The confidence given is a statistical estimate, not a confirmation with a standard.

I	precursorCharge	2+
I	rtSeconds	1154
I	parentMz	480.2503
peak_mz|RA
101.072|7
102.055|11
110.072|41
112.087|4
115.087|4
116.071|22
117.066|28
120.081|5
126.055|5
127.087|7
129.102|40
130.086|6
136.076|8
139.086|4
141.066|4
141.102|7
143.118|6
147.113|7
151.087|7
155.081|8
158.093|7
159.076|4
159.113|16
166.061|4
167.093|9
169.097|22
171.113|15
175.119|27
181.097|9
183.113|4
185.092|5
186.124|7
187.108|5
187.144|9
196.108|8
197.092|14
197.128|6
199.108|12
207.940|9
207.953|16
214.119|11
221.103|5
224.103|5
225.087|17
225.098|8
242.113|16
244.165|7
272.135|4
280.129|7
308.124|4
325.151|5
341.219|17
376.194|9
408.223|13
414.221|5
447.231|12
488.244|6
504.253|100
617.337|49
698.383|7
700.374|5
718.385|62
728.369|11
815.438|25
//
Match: [Carbamidomethyl]-SPTLGASNR
Posterior probability: 0.85
Alternative assignments: anything else, 0.15
Mods: carbamidomethylation on the N-terminus
Formula: C38H66N14O15
Monoisotopic mass: 958.4832 Da
Matched intensity: 51%
Observed mass: 958.486 Da
Labelled peaks: {"112.09": "immonium R-NH3", "117.07": "a1", "141.07": "int. AS-H2O", "143.12": "int. LG-CO", "158.09": "y1-NH3", "159.08": "int. AS", "171.11": "int. LG", "175.12": "y1", "181.10": "int. PT-H2O", "199.11": "int. PT", "214.12": "a2", "224.10": "b2-H2O", "242.11": "b2", "272.14": "y2-NH3", "325.15": "b3-H2O", "376.19": "y3", "408.22": "y8(2+)", "447.23": "y4", "504.25": "y5", "617.34": "y6", "700.37": "y7-H2O", "718.39": "y7", "815.44": "y8"}

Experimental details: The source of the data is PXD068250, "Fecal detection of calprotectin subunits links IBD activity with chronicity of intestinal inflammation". Sample organism: Homo sapiens. Stool supernatant co-immunoprecipitation with S100A8 or S100A9 antibodies on magnetic beads, formic acid elution, trypsin digestion with DTT/iodoacetamide; some samples spiked with heavy peptides; LC-MS/MS on Orbitrap Eclipse. The peptides result from digestion with trypsin. Acquisition: HCD on Orbitrap Eclipse.